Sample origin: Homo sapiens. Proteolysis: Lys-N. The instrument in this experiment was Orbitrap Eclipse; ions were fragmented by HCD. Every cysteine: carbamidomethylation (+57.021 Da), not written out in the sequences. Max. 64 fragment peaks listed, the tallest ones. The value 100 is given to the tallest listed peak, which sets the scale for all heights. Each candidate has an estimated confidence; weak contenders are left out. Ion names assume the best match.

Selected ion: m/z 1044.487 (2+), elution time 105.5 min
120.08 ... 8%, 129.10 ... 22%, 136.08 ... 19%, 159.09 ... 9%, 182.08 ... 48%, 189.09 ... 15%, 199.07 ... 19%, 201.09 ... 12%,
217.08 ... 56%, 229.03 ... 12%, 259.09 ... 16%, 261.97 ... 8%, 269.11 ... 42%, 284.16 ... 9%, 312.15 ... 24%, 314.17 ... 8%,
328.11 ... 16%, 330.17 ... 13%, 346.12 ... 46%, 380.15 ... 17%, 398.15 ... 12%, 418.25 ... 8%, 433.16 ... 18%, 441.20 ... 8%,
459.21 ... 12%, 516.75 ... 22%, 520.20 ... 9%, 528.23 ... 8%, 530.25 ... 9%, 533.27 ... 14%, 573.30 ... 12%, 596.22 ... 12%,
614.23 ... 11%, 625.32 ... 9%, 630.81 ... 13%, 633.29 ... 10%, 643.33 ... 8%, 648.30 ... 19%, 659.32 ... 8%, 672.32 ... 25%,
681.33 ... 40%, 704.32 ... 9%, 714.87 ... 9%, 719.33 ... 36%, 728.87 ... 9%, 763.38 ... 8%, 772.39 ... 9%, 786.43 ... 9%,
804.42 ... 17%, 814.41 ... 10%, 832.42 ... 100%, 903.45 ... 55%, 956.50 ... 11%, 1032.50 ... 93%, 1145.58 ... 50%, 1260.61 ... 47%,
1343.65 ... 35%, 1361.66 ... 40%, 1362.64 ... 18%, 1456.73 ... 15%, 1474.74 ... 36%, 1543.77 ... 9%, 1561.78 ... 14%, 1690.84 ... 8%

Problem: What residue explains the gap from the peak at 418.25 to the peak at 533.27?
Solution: Subtraction gives 115.02, which matches the residue mass of aspartate (D) (115.03).

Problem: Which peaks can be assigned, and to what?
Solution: 120.08 [imm. F], 136.08 [imm. Y], 182.08 [y1], 189.09 [internal DT-CO], 199.07 [internal DT-H2O], 201.09 [internal AE], 217.08 [internal DT], 259.09 [internal EE], 269.11 [y2], 312.15 [internal LDT-H2O], 314.17 [internal IAE], 328.11 [internal SEE-H2O], 330.17 [internal LDT], 346.12 [internal SEE], 380.15 [y3-H2O], 398.15 [y3], 418.25 [b4], 433.16 [internal SEES], 459.21 [internal ELDT], 516.75 [b10^2], 533.27 [b5], 596.22 [y5-H2O], 614.23 [y5], 630.81 [b12^2], 648.30 [b6], 672.32 [b13-H2O^2], 681.33 [b13^2], 719.33 [b7], 728.87 [b14-H2O^2], 772.39 [b15-H2O^2], 804.42 [a8], 814.41 [b8-H2O], 832.42 [b8], 903.45 [b9], 1032.50 [b10], 1145.58 [b11], 1260.61 [b12], 1343.65 [b13-H2O], 1361.66 [b13], 1456.73 [b14-H2O], 1474.74 [b14], 1543.77 [b15-H2O], 1561.78 [b15]

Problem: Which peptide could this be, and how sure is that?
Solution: KAAFDDAIAELDTLSEESY
How sure: 99%

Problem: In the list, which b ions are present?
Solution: b4, b5, b6, b7, b8, b9, b10, b11, b12, b13, b14 and b15.